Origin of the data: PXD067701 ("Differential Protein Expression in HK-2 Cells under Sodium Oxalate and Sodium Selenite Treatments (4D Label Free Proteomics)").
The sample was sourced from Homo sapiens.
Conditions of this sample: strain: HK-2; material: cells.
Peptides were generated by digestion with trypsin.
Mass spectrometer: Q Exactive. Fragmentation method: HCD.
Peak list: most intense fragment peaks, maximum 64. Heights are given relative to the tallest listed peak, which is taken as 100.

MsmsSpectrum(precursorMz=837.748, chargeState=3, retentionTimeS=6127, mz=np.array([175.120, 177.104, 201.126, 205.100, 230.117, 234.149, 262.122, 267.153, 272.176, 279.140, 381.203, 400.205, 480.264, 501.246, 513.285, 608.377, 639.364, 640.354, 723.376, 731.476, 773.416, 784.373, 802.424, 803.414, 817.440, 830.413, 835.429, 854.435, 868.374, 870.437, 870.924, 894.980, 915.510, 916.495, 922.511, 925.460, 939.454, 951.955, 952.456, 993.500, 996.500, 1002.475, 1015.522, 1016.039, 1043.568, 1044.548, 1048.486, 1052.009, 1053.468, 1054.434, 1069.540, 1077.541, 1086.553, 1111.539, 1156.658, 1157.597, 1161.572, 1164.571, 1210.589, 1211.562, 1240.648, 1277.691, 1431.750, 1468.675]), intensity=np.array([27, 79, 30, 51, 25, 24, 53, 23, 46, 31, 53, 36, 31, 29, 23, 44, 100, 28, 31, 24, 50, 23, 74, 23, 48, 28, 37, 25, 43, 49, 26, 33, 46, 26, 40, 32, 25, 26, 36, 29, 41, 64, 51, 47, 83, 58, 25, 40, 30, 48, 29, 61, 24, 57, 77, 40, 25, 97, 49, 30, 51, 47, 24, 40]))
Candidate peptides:
1. GFGFVTYATVEEVDAAMN(deam)ARPHK [medium, 75%]
2. GFGFVTYATVEEVDAAMNAR(cit)PHK [very low, 10%]
Neutral mass: 2510.222 Da
What each peak is for the first candidate: 177.104 (a2) | 205.100 (b2) | 262.122 (b3) | 723.376 (y6) | 784.373 (y14(2+)) | 854.435 (y7) | 870.437 (y16(2+)) | 925.460 (y8) | 951.955 (y17(2+)) | 952.456 (y17(2+) iso1) | 996.500 (y9) | 1002.475 (y18(2+)) | 1052.009 (y19(2+)) | 1111.539 (y10) | 1210.589 (y11) | 1468.675 (y13)